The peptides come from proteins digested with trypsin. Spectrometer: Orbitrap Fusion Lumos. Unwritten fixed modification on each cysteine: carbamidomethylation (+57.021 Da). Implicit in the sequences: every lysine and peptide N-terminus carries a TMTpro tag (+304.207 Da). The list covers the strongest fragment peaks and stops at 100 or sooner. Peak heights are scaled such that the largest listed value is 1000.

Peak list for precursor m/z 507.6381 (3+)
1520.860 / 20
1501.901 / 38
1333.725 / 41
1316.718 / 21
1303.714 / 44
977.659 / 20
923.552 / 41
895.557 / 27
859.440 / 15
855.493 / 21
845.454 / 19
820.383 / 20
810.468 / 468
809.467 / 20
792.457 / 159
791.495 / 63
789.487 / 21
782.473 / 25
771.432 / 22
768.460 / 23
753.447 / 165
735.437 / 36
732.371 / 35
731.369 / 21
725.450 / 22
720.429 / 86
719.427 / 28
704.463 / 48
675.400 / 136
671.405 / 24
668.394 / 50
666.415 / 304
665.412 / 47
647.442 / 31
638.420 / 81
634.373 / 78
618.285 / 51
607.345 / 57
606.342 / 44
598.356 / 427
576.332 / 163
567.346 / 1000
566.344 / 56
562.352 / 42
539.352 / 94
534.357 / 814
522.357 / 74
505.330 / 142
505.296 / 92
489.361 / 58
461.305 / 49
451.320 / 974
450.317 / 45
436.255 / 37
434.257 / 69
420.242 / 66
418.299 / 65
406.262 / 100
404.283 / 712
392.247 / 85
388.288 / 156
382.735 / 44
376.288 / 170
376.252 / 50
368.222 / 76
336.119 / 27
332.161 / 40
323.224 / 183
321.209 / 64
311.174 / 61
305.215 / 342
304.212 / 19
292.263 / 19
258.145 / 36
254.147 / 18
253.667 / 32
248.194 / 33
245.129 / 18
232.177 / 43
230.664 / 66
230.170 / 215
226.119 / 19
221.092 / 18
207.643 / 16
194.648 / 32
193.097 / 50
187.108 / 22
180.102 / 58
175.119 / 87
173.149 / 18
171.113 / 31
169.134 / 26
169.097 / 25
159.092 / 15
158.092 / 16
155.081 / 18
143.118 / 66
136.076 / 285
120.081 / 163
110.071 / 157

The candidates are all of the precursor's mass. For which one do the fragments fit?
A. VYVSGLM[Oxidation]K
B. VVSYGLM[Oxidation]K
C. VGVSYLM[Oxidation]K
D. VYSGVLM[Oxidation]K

Answer: A
Per candidate, the matched b and y ions number 10 for A, 7 for B, 6 for C and 6 for D.

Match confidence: very high, 99%
Ions assigned:
136.076,immonium Y
143.118,GL-CO internal
169.097,VS-H2O internal
171.113,GL internal
187.108,VS internal
258.145,SGL internal
305.215,cleaved tag
376.288,a1
404.283,b1
451.320,y1
534.357,y2-CH4SO
539.352,a2
567.346,b2
598.356,y2
638.420,a3
647.442,y3-CH4SO
666.415,b3
704.463,y4-CH4SO
725.450,a4
735.437,b4-H2O
753.447,b4
768.460,y4
782.473,a5
791.495,y5-CH4SO
792.457,b5-H2O
810.468,b5
855.493,y5
895.557,a6
923.552,b6